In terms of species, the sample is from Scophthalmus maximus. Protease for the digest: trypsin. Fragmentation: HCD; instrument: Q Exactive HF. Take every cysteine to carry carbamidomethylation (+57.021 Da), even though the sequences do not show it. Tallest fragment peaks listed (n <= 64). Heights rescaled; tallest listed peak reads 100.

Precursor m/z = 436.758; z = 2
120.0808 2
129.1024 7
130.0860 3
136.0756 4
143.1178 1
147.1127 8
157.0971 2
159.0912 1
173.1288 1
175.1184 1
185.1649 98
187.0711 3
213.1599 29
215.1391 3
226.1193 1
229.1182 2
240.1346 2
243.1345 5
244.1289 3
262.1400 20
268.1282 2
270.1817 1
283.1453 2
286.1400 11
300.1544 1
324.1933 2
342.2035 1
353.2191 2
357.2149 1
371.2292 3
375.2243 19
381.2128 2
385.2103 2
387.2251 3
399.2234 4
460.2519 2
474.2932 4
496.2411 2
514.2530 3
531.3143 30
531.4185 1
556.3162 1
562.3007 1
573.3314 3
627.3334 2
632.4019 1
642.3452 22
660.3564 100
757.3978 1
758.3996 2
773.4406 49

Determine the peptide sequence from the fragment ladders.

The uncharged mass of the precursor at m/z 436.758 (2+) is 871.501 Da.

From the C-terminus, the y series, with water plus one proton (19.018) as its origin:
y1 147.1127: +128.0949 = K
y2 262.1400: +115.0273 = D
y3 375.2243: +113.0843 = L/I
y4 474.2932: +99.0689 = V
y5 531.3143: +57.0211 = G
y6 660.3564: +129.0421 = E
y7 773.4406: +113.0842 = L/I
What is left from the last y ion to MH+: 99.07 = V

b ions read from the N-terminal end; the starting point is a proton (1.007):
b2 213.1599: +212.1526 = possibly L/I + V (order not shown)
b3 342.2035: +129.0436 = E
b4 399.2234: +57.0199 = G

Result: VLEGVLDK, 871.501 Da (calculated). Note that the steps do not separate L from I.

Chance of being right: 99%
Fragment ions: [(147.1127, "y1"), (262.1400, "y2"), (375.2243, "y3"), (474.2932, "y4"), (531.3143, "y5"), (660.3564, "y6"), (773.4406, "y7"), (387.2251, "y7++"), (213.1599, "b2"), (342.2035, "b3"), (399.2234, "b4"), (129.1024, "y1-H2O"), (130.0860, "y1-NH3"), (244.1289, "y2-H2O"), (357.2149, "y3-H2O"), (642.3452, "y6-H2O"), (324.1933, "b3-H2O"), (381.2128, "b4-H2O"), (185.1649, "a2"), (371.2292, "a4"), (157.0971, "internal-GV"), (187.0711, "internal-EG"), (215.1391, "internal-LE-CO"), (229.1182, "internal-LD"), (243.1345, "internal-LE"), (268.1282, "internal-EGV-H2O"), (270.1817, "internal-GVL"), (286.1400, "internal-EGV"), (300.1544, "internal-LEG"), (385.2103, "internal-GVLD")]